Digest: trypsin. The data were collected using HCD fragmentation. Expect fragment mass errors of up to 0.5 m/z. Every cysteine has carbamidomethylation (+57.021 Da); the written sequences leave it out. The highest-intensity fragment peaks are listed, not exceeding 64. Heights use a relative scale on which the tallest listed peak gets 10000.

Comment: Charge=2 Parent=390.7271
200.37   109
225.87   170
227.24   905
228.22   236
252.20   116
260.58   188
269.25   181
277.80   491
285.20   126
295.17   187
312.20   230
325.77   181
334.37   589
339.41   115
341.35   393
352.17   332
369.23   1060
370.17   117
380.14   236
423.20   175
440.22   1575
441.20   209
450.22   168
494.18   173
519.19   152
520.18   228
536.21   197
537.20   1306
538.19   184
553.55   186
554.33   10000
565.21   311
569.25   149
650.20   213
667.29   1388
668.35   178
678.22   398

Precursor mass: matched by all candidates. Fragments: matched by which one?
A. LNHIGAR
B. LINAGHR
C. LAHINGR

Option B. b and y ions matched: 4 for A, 9 for B and 2 for C.

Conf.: high, 99%
Peak labels: 227.24 is b2, 277.80 is y5++, 312.20 is y2, 334.37 is y6++, 341.35 is b3, 352.17 is y3-NH3, 369.23 is y3, 370.17 is y3 13C, 440.22 is y4, 441.20 is y4 13C, 537.20 is y5-NH3, 538.19 is y5-NH3 13C, 554.33 is y5, 667.29 is y6, 668.35 is y6 13C